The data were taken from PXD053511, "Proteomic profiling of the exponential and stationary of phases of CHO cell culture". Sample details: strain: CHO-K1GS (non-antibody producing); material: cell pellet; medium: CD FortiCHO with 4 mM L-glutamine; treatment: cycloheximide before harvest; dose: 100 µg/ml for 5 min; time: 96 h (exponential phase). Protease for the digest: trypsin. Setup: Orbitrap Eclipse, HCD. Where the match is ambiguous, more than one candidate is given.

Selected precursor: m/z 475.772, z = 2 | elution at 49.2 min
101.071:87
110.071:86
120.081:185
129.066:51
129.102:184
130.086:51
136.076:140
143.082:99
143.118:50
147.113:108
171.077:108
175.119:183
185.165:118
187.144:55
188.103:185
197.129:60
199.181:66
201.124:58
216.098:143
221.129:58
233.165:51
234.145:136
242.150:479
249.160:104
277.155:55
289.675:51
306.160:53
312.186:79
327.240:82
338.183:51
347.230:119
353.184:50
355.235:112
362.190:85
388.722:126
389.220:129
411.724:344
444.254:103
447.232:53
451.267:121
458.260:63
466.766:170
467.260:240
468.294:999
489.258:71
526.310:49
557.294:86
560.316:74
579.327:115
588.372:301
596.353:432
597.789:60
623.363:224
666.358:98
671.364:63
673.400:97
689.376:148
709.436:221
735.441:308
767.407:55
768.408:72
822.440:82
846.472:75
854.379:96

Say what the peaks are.
- 101.07: imm(Q)
- 120.08: imm(F)
- 129.10: y1-H2O
- 130.09: y1-NH3
- 147.11: y1
- 188.10: a2
- 216.10: b2
- 234.15: y2
- 347.23: y3
- 355.24: int LQI
- 389.22: int FLQ
- 458.26: y4-NH3
- 466.77: precursor-H2O^2+
- 467.26: precursor-NH3^2+
- 588.37: y5
- 735.44: y6

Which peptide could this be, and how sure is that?
- NTFLQISK [0.99]
Looks chimeric with: KDLEAVTSQLYR (3+, m/z 474.93): y1 175.12, y2 338.18, y3 451.27, b5 557.29, y4 579.33, y5 666.36, y6 767.41